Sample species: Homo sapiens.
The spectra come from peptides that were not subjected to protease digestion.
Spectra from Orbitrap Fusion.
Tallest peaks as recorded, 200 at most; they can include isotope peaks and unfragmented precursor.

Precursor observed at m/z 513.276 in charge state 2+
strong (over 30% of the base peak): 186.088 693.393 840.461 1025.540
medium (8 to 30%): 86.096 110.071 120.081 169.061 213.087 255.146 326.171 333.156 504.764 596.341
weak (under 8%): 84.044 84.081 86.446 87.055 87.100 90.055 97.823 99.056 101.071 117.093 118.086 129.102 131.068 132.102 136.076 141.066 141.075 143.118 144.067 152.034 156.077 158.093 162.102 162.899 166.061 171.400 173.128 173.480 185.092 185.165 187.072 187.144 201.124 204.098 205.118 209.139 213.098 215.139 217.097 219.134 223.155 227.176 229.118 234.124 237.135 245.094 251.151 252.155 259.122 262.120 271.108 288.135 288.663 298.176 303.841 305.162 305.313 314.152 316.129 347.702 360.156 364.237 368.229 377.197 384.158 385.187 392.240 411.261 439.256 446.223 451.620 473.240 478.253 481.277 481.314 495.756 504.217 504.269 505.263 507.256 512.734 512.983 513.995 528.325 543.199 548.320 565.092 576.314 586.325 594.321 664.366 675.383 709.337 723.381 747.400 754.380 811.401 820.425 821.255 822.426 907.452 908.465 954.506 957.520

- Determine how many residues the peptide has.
  9 residues.

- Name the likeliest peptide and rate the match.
  ANFPDIIHV
ID confidence: 99%

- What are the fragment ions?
  * 86.096 = imm(L/I)
* 87.055 = imm(N)
* 87.100 = imm(L/I) isotope
* 110.071 = imm(H)
* 118.086 = y1+
* 120.081 = imm(F)
* 158.093 = a2+
* 169.061 = b2-NH3+
* 185.092 = internal PD-CO
* 186.088 = b2+
* 201.124 = internal DI-CO
* 213.087 = internal PD
* 223.155 = internal IH-CO
* 227.176 = internal II
* 229.118 = internal DI
* 234.124 = internal NF-CO
* 237.135 = y2-H2O+
* 251.151 = internal IH
* 252.155 = internal IH isotope
* 255.146 = y2+
* 262.120 = internal NF
* 305.162 = a3+
* 316.129 = b3-NH3+
* 326.171 = internal PDI
* 333.156 = b3+
* 360.156 = internal FPD
* 364.237 = internal IIH
* 368.229 = y3+
* 439.256 = internal PDII
* 446.223 = b8-NH3++
* 473.240 = internal FPDI
* 481.314 = y4+
* 504.269 = p-H2O++
* 504.764 = p-NH3++
* 505.263 = p-NH3++ isotope
* 576.314 = internal PDIIH
* 596.341 = y5+
* 675.383 = y6-H2O+
* 693.393 = y6+
* 754.380 = b7-NH3+
* 840.461 = y7+
* 908.465 = b8+
* 954.506 = y8+
* 1025.540 = p+